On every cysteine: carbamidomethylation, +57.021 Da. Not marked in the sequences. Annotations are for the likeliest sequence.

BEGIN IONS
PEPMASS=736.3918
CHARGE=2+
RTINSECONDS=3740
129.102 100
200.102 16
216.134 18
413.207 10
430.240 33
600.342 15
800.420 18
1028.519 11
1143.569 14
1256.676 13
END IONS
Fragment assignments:
  216.13 b2
  413.21 y4-NH3
  430.24 y4
  600.34 y6
  800.42 y8
  1028.52 y10
  1143.57 y11
Match: SKLDDLAEAVPGTR (confidence 0.90)
PTMs: none
Monoisotopic mass: 1470.7678 Da
Precursor mass error: +0.8 ppm
Matched intensity: 48%
Precursor neutral mass: 1470.769 Da
Order not fixed by the main ion series: S1-K2, D5-L6, A7-E8, A9-V10, P11-R14

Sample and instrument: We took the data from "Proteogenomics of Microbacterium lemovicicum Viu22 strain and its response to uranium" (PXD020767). The sample under study is from Microbacterium sp. LEw-1055. Recorded for this sample: strain: Viu22. Cleavage enzyme: trypsin. Instrument | Q Exactive HF.